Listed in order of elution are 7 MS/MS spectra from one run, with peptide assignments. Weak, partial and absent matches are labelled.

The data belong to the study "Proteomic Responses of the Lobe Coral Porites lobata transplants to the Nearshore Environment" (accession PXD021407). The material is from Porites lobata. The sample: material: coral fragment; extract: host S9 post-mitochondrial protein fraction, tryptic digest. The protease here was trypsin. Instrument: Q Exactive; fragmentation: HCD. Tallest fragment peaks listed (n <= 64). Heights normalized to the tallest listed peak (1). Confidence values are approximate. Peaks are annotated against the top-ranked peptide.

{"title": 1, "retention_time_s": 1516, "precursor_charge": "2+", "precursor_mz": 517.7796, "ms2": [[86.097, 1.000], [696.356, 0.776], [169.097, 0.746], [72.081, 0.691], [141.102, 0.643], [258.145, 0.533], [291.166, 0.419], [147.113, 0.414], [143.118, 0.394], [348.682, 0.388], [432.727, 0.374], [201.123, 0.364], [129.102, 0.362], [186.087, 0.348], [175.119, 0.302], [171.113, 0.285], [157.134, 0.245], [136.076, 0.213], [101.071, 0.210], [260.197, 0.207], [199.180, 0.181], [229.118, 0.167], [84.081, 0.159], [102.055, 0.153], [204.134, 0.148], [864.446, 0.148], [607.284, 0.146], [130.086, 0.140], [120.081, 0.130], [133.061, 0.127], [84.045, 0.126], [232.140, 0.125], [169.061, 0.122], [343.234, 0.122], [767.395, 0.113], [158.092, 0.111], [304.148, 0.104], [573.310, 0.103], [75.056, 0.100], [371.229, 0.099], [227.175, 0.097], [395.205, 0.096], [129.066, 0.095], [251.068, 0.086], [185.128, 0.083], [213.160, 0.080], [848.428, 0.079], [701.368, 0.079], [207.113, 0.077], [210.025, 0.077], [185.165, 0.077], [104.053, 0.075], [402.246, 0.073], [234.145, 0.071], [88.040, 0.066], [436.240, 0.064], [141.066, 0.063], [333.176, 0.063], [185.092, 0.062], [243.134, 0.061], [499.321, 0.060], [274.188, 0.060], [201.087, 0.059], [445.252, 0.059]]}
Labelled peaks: [(72.081, "immonium V"), (84.081, "immonium K-NH3"), (129.102, "y1-H2O"), (130.086, "y1-NH3"), (136.076, "immonium Y"), (143.118, "a2"), (147.113, "y1"), (171.113, "b2"), (234.145, "y2"), (348.682, "y6²⁺"), (432.727, "y8²⁺"), (436.240, "y4"), (696.356, "y6"), (767.395, "y7"), (864.446, "y8")]
Call: VAPAPYTTSK (prob. 0.99)
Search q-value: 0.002
Order taken from the database: V1-A2, P5-Y6

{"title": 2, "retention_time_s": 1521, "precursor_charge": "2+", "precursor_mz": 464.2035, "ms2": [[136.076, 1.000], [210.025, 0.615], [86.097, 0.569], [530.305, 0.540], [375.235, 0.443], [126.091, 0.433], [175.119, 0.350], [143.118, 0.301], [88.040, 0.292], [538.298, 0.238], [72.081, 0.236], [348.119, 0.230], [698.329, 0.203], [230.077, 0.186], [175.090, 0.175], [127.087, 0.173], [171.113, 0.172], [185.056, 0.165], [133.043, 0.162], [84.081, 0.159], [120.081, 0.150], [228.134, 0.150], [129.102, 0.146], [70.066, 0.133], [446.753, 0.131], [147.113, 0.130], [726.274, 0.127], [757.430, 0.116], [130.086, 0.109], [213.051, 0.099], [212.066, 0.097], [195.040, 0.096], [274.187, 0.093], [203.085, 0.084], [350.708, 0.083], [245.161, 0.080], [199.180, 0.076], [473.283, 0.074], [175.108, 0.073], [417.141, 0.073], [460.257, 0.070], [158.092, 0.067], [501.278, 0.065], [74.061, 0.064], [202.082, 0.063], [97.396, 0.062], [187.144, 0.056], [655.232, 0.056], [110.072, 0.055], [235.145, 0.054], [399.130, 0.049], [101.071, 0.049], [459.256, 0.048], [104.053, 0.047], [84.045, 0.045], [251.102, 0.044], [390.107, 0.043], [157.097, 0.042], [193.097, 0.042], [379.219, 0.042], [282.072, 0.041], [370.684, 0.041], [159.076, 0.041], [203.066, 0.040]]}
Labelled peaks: [(72.081, "immonium V"), (74.061, "immonium T"), (88.040, "a1"), (133.043, "immonium C(cam)"), (136.076, "immonium Y"), (158.092, "y1-NH3"), (175.119, "y1"), (202.082, "a2"), (212.066, "b2-H2O"), (213.051, "b2-NH3"), (230.077, "b2"), (274.187, "y2"), (375.235, "y3"), (390.107, "b3"), (538.298, "y4"), (698.329, "y5")]
Call: DNC[Carbamidomethyl]YTVR (prob. 0.98)
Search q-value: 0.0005
Order taken from the database: D1-N2

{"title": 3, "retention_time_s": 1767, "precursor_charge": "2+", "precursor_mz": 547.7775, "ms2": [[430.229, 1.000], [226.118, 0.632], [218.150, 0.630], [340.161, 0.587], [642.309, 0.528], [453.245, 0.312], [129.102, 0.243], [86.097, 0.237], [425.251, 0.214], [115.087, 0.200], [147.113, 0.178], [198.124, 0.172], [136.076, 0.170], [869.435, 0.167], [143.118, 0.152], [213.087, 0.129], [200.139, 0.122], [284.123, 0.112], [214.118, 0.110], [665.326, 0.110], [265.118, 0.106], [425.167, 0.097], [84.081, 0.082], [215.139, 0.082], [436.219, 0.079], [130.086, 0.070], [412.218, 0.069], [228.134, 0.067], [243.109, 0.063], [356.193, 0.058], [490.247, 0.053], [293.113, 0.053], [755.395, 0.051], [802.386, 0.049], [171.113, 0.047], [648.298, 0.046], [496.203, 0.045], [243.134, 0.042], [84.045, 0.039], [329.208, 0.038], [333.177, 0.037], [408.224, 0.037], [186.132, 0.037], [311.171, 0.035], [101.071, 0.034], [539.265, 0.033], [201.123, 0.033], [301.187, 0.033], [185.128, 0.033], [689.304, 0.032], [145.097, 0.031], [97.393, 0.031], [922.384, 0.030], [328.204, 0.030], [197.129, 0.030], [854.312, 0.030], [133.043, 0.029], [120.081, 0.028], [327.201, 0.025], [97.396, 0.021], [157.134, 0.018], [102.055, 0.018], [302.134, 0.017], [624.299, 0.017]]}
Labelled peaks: [(84.045, "immonium Q-NH3"), (84.081, "immonium K-NH3"), (86.097, "immonium L/I"), (101.071, "immonium Q"), (129.102, "y1-H2O"), (130.086, "y1-NH3"), (147.113, "y1"), (198.124, "a2"), (200.139, "y2-H2O"), (201.123, "y2-NH3"), (213.087, "int. PD"), (218.150, "y2"), (226.118, "b2"), (228.134, "int. NI"), (243.109, "int. QN"), (284.123, "int. PDA"), (333.177, "y3"), (340.161, "b3"), (356.193, "int. QNI"), (412.218, "y4-H2O"), (425.167, "int. PDPD"), (425.251, "a4"), (430.229, "y4"), (436.219, "b4-NH3"), (453.245, "b4"), (490.247, "y9-H2O²⁺"), (496.203, "int. PDPDA"), (539.265, "prec-NH3²⁺"), (624.299, "y6-H2O"), (642.309, "y6"), (648.298, "b6-NH3"), (665.326, "b6"), (755.395, "y7"), (869.435, "y8")]
Call: PQNIPDPDAK (prob. 0.99)
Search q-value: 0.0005
Order taken from the database: P1-Q2, P5-D6

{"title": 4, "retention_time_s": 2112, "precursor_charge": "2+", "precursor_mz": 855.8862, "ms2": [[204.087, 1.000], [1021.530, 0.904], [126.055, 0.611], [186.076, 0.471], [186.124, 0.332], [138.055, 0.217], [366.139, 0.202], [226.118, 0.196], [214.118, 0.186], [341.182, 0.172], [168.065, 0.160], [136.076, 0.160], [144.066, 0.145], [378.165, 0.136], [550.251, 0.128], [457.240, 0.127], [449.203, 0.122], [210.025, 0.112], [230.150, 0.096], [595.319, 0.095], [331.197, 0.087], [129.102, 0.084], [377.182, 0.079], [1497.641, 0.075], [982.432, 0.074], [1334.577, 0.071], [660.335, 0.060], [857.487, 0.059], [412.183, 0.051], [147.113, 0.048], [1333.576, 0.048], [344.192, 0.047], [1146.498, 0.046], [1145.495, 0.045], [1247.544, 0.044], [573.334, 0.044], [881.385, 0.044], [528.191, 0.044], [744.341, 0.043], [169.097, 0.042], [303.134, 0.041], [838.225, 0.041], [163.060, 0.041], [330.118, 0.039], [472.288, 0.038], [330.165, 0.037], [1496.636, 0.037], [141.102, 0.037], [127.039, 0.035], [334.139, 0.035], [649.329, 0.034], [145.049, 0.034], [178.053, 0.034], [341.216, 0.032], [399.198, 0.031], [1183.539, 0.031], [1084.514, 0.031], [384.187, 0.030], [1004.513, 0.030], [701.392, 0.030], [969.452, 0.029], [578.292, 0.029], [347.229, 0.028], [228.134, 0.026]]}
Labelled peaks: [(129.102, "y1-H2O"), (136.076, "immonium Y"), (147.113, "y1"), (186.124, "a2"), (214.118, "b2"), (377.182, "b3"), (881.385, "y8"), (982.432, "y9"), (1145.495, "y10"), (1146.498, "y10 M+1"), (1333.576, "y12"), (1334.577, "y12 M+1"), (1496.636, "y13"), (1497.641, "y13 M+1")]
Call: NVYSTYTSDQTSSEK picked at isotope +1 (prob. 0.75); alternatively other (prob. 0.25)

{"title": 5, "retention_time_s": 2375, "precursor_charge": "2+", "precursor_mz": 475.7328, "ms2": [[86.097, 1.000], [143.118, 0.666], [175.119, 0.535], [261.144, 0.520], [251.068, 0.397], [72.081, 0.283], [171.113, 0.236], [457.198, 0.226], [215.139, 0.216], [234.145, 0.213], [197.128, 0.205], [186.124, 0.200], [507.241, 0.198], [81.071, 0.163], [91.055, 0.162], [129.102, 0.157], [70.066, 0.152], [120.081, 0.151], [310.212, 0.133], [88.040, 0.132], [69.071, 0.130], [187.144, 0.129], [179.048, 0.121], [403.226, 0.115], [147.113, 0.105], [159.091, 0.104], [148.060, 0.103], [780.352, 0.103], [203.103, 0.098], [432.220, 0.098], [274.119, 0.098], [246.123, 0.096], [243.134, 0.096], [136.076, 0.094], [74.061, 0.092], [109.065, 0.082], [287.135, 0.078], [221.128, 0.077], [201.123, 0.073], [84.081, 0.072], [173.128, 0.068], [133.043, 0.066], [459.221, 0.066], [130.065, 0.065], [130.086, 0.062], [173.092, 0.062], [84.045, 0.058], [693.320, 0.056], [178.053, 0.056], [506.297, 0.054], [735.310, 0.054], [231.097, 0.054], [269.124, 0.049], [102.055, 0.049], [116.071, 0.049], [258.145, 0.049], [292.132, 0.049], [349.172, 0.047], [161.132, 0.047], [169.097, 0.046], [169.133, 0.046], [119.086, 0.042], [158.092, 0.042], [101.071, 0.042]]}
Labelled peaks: [(84.081, "immonium K-NH3"), (86.097, "immonium L/I"), (88.040, "immonium D"), (129.102, "y1-H2O"), (130.086, "y1-NH3"), (143.118, "a2"), (147.113, "y1"), (159.091, "immonium W"), (171.113, "b2"), (234.145, "y2"), (258.145, "b3"), (349.172, "y3"), (507.241, "y5"), (693.320, "y6"), (780.352, "y7")]
Call: GLSWSADSK (prob. 0.85); alternatively other (prob. 0.15)
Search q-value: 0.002
Order taken from the database: G1-L2, S5-A6

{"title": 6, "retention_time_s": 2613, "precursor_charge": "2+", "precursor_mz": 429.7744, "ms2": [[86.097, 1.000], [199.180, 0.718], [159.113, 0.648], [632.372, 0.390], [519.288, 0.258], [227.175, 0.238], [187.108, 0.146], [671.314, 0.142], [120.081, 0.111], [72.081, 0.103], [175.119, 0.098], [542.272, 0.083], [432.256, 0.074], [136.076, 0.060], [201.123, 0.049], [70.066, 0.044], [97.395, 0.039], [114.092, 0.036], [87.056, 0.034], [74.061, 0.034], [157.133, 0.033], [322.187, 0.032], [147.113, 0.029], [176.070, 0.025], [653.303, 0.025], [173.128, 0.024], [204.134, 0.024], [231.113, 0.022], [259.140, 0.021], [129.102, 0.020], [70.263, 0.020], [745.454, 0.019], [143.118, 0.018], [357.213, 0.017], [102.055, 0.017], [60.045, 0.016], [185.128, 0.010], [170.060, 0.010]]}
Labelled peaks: [(60.045, "immonium S"), (72.081, "immonium V"), (74.061, "immonium T"), (86.097, "immonium L/I"), (173.128, "int. IS-CO"), (175.119, "y1"), (199.180, "a2"), (201.123, "int. IS"), (227.175, "b2"), (259.140, "y2-NH3"), (357.213, "int. ISGV"), (432.256, "y4"), (519.288, "y5"), (632.372, "y6"), (745.454, "y7")]
Call: LIISGVTR (prob. 0.99)
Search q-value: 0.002
Order taken from the database: G5-T7

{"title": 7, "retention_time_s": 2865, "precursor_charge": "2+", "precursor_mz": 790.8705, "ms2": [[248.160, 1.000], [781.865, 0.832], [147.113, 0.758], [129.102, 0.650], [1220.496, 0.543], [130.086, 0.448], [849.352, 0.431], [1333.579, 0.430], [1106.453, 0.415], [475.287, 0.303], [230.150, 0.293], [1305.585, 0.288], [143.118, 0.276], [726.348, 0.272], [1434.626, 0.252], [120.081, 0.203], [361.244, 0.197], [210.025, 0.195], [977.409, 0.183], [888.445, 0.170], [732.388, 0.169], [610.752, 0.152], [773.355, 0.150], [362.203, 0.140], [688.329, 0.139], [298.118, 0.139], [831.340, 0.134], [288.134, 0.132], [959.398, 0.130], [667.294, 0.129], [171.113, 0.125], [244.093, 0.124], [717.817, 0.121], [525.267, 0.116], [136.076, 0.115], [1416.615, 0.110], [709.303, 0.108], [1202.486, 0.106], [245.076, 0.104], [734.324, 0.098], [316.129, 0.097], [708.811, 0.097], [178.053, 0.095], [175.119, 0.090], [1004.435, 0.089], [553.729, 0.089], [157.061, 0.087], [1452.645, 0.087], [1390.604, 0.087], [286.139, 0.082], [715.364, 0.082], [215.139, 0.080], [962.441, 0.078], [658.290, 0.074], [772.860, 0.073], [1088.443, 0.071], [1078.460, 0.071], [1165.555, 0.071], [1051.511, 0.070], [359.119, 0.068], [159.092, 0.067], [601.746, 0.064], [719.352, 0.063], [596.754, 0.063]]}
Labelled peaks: [(129.102, "y1-H2O"), (130.086, "y1-NH3"), (136.076, "immonium Y"), (143.118, "a2"), (147.113, "y1"), (171.113, "b2"), (286.139, "b3"), (359.119, "int. DEN"), (362.203, "y3"), (525.267, "y4"), (688.329, "y5"), (888.445, "y7"), (1051.511, "y8"), (1165.555, "y9")]
Call: AVDENYSIYYSQK picked at isotope +1 (prob. 0.99)
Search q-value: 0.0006
Order taken from the database: A1-V2, S7-I8, S11-Q12